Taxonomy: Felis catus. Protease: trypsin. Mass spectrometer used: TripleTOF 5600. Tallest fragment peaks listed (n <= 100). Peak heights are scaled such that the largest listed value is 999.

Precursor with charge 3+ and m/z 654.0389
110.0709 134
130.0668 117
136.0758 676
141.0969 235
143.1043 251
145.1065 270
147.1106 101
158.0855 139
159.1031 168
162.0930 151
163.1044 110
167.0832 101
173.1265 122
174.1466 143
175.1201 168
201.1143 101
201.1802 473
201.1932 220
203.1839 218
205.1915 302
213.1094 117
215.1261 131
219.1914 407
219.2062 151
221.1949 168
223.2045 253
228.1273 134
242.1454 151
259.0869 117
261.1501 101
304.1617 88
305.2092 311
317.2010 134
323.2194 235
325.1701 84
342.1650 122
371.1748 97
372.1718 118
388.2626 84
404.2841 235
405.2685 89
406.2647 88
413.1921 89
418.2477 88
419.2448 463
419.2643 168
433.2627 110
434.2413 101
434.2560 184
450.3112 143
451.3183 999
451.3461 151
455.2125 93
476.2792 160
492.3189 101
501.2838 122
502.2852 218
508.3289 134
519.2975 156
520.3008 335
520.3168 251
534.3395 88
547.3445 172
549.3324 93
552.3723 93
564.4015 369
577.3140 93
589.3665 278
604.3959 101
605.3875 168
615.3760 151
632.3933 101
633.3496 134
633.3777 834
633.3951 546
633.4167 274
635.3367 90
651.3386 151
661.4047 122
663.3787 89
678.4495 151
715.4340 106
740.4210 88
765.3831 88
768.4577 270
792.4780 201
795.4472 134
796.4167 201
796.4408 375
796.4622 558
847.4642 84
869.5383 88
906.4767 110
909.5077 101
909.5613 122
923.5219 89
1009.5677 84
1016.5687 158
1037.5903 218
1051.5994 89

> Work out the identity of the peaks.
451.3183 y1, 564.4015 y2, 678.4495 y3, 792.4780 y4, 923.5219 y5, 1051.5994 y6, 520.3008 b2, 633.3951 b3, 796.4408 b4, 1037.5903 b6, 502.2852 b2-18, 615.3760 b3-18, 605.3875 a3, 768.4577 a4, 136.0758 imm. Y, 305.2092 tag ion

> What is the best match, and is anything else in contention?
* (+304.21)-NTLYLQMNNLK(+304.21) (near certain)